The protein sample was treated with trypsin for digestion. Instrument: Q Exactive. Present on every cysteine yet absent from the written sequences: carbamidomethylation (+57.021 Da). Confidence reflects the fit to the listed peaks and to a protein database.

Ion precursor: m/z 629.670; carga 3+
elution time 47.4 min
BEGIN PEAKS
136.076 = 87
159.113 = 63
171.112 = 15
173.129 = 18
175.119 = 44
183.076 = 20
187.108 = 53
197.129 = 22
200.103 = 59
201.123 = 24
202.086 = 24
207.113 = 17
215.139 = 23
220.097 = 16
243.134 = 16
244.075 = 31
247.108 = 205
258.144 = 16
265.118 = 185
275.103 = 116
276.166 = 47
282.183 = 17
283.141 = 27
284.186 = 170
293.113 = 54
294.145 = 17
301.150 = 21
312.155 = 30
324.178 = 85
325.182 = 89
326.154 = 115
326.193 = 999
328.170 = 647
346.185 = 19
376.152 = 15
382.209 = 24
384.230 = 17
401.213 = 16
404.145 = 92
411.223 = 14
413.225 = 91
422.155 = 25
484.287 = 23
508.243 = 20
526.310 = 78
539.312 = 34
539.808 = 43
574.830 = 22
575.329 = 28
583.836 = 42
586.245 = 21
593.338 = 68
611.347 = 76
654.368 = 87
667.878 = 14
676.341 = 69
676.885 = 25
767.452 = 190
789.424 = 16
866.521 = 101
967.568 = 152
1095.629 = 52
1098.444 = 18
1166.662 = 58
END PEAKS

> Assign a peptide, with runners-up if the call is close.
1. EYELSVAQTVLQIHTR - secure

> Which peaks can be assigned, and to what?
{"y6": 767.452, "a2": 265.118, "y8": 967.568, "b2-H2O": 275.103, "y7": 866.521, "b3-H2O": 404.145, "y3": 413.225, "y5": 654.368, "immonium Y": 136.076, "y4": 526.310, "y10": 1166.662, "b2": 293.113, "y9": 1095.629, "y2": 276.166, "y1": 175.119, "y9-NH3²⁺": 539.808, "y10²⁺": 583.836, "y9-H2O²⁺": 539.312, "y10-H2O²⁺ iso1": 575.329, "internal-AQT-H2O": 283.141, "y12²⁺": 676.885, "b3": 422.155, "y8²⁺": 484.287, "y10-H2O²⁺": 574.830, "internal-AQT": 301.150, "y3²⁺": 207.113, "y6²⁺": 384.230, "internal-SVA": 258.144, "y12-H2O²⁺": 667.878}
Probably co-isolated: DRYSDFANEIGFAPER (3+, m/z 629.63): y3 401.213, y6 676.341, y7 789.424, b9 1098.444